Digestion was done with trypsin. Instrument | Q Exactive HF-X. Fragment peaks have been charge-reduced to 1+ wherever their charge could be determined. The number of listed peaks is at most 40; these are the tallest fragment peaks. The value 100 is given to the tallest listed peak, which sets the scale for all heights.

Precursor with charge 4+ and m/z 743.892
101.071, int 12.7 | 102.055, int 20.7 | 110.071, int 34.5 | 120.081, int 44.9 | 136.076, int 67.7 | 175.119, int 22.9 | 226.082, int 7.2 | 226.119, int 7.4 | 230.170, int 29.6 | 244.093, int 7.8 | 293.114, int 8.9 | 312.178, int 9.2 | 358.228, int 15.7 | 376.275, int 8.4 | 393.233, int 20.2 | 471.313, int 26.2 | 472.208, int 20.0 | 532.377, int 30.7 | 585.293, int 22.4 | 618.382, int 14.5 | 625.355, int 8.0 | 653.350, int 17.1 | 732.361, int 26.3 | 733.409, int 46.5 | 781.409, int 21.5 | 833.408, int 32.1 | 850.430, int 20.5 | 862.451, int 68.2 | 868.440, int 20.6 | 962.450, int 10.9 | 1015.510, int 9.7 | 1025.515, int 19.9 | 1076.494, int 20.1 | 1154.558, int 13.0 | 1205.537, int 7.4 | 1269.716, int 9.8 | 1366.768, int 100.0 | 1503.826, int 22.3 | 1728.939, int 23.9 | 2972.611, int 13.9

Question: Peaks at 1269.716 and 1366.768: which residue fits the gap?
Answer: With a residue mass of 97.053, proline (P) matches the gap of 97.052.

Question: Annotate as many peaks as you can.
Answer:
175.119  y1+
532.377  y2+
1269.716  y8+
1366.768  y9+
1503.826  y10+
1728.939  y12+
393.233  b1+
653.350  b3+
781.409  b4+
868.440  b5+
1015.510  b6+
850.430  b5-H2O+
625.355  a3+
226.119  internal-PQ
244.093  internal-QD
101.071  immonium Q
110.071  immonium H
120.081  immonium F
136.076  immonium Y
230.170  cleaved tag

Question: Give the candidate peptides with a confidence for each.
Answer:
1. (tmt)-YPYQSFQTPQHPSFLFQDK(tmt)R (secure, 99%)